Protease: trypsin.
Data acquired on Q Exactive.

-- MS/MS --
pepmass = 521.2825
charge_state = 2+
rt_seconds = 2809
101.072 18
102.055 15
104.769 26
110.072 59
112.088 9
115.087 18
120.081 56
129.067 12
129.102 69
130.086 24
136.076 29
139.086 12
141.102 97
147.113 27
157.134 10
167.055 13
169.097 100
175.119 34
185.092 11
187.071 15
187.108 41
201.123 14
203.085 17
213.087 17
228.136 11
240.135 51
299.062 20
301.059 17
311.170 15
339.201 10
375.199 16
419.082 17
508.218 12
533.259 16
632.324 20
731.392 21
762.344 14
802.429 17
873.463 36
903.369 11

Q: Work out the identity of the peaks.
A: [(147.113, "y1+"), (533.259, "y4+"), (632.324, "y5+"), (731.392, "y6+"), (802.429, "y7+"), (873.463, "y8+"), (169.097, "b2+"), (240.135, "b3+"), (311.170, "b4+"), (129.102, "y1-H2O+"), (130.086, "y1-NH3+"), (141.102, "a2+"), (339.201, "PAAV internal"), (101.072, "Q immonium"), (102.055, "E immonium")]

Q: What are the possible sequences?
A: APAAVVEQEK
P(correct): 99%

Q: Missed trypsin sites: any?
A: Zero missed sites.

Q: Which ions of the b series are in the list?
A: b2, b3 and b4.